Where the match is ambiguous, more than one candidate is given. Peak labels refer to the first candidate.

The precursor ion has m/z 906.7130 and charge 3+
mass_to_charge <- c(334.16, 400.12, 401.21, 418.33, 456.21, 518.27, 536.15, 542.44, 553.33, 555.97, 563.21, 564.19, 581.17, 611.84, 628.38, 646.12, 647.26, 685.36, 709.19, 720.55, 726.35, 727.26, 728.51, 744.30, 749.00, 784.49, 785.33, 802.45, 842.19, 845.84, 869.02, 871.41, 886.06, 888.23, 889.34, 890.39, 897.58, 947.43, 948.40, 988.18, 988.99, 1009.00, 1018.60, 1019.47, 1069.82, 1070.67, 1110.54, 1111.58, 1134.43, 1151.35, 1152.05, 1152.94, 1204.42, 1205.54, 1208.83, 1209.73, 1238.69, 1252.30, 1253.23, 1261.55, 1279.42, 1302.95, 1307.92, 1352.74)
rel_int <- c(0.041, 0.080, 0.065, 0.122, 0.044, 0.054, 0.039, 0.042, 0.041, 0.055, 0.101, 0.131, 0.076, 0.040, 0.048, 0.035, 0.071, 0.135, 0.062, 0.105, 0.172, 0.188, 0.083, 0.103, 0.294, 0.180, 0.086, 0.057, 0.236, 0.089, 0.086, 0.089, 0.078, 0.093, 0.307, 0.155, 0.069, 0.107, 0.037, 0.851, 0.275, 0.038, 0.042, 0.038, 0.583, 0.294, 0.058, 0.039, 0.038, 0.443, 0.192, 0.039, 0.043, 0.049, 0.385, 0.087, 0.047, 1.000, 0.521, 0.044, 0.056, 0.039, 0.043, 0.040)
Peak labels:
y20(2+) 1252.30
y16(2+) 988.18
y17(2+) 1069.82
b9 or y18(2+) 1151.35
y19(2+) 1208.83
b7-H2O 889.34
y12(2+) 749.00
y14(2+) 842.19
b6-NH3 727.26
y6 or y13(2+) 784.49
b6-H2O 726.35
b7-H2O M+1 890.39
y5 685.36
b5-NH3 564.19
b4 418.33
y7 947.43
y11(2+) 720.55
b6 744.30
b5-H2O 563.21
y21(3+) 869.02
b4-H2O 400.12
b5 581.17
y8 1110.54
b11 1279.42
b10-NH3 1205.54
y9 1238.69
y3 456.21
b11-H2O 1261.55
b10-H2O 1204.42
y10 1352.74
y8 M+1 1111.58
b9-NH3 1134.43
y7 M+1 948.40
Match: NTSDYYYEDAGSNQYYVTQH[Carbamidomethyl]DK (low) / NTSDYYYEDAGSNQYYVTQHD[Carbamidomethyl]K (very low)
The fragments leave the site open.

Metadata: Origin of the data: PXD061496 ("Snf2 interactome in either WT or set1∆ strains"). Taxonomy: Saccharomyces cerevisiae. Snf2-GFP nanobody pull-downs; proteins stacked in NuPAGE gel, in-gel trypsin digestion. Sample details: material: Snf2-GFP affinity purification; extract: GFP nanobody pull-down, in-gel trypsin digest. Enzyme used for proteolysis: trypsin. The data come from Orbitrap Fusion. Expect fragment mass errors of up to 0.5 m/z.